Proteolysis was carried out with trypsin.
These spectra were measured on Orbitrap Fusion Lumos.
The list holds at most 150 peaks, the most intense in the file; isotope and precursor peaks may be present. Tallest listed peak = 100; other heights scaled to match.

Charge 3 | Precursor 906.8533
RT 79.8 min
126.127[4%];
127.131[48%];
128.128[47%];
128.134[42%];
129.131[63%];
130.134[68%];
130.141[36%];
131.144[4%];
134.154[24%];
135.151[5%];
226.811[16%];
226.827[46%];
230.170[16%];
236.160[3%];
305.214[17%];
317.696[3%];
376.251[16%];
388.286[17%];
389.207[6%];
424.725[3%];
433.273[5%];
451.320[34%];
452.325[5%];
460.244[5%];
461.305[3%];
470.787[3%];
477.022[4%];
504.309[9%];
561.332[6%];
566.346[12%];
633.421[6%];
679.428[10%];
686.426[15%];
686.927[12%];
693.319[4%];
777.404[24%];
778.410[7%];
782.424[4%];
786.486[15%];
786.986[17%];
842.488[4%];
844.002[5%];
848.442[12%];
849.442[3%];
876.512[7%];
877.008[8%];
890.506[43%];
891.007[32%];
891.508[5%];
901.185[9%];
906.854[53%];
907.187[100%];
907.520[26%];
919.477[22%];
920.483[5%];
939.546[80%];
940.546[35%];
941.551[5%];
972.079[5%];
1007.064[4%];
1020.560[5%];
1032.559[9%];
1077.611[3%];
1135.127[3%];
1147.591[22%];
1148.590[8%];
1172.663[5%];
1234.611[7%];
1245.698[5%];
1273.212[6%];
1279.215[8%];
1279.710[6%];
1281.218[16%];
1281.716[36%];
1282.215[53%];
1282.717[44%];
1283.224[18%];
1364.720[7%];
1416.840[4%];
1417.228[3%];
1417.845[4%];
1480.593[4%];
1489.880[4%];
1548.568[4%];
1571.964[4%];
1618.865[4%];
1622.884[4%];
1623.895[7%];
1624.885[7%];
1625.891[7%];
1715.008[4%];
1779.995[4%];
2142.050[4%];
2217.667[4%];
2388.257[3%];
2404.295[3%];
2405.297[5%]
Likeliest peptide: [TMTpro]-AGAGTDAAIDSLK[TMTpro]PYLDK[TMTpro]
Estimated probability: 99%
Calculated monoisotopic mass: 2717.5421 Da
Intensity explained: 71%
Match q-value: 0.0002
Precursor neutral mass: 2717.538 Da
Marked peaks: 126.127 (reporter); 127.131 (reporter); 128.128 (reporter); 128.134 (reporter); 129.131 (reporter); 130.134 (reporter); 130.141 (reporter); 131.144 (reporter); 134.154 (reporter); 135.151 (reporter); 305.214 (whole tag); 376.251 (b1); 433.273 (b2); 451.320 (y1); 452.325 (y1 iso1); 504.309 (b3); 561.332 (b4); 566.346 (y2); 633.421 (int(SLK[TMTpro])); 679.428 (y3); 686.426 (y6(2+)); 686.927 (y6(2+) iso1); 777.404 (b6); 778.410 (b6 iso1); 786.486 (y8(2+)); 786.986 (y8(2+) iso1); 842.488 (y4); 844.002 (y9(2+)); 848.442 (b7); 849.442 (b7 iso1); 890.506 (b13(2+)); 891.007 (b13(2+) iso1); 891.508 (b13(2+) iso2); 901.185 (precursor-NH3(3+)); 906.854 (precursor(3+)); 907.187 (precursor(3+) iso1); 907.520 (precursor(3+) iso2); 919.477 (b8); 920.483 (b8 iso1); 939.546 (y5); 940.546 (y5 iso1); 941.551 (y5 iso2); 1020.560 (b15(2+)); 1032.559 (b9); 1135.127 (y16-NH3(2+)); 1147.591 (b10); 1148.590 (b10 iso1); 1234.611 (b11); 1571.964 (y8); 1779.995 (b13)